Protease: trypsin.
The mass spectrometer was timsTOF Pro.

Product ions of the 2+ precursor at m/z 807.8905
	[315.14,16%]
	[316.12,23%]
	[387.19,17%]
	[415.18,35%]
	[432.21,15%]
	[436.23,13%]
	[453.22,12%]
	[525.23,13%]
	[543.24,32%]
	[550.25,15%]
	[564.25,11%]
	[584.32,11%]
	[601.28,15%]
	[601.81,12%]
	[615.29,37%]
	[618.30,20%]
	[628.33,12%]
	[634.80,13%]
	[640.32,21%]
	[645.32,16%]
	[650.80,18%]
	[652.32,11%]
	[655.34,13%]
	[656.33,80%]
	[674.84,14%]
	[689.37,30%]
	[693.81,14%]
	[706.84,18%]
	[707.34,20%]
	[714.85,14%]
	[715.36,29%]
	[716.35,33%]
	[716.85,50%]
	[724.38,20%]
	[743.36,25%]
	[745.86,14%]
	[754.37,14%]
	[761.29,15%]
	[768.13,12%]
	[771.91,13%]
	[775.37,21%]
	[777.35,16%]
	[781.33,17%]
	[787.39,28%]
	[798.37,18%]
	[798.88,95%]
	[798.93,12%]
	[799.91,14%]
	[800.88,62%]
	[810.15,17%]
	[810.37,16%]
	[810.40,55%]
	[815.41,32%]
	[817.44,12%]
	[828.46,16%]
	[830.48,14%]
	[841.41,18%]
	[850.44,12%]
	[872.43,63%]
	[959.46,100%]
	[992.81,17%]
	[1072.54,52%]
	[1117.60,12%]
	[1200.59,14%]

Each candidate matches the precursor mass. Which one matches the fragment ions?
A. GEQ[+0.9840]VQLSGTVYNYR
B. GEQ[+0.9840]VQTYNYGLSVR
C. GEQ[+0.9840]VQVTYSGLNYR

A. Matched b and y ion counts: 12 for A, 6 for B and 8 for C.

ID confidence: 95%
Ion assignments:
316.12	b3
387.19	a4
415.18	b4
525.23	b5-H2O
543.24	b5
615.29	y4
628.33	a6
656.33	b6
714.85	y12++
715.36	a7
743.36	b7
798.37	y6-NH3
798.88	precursor-H2O++
815.41	y6
872.43	y7
959.46	y8
1072.54	y9
1200.59	y10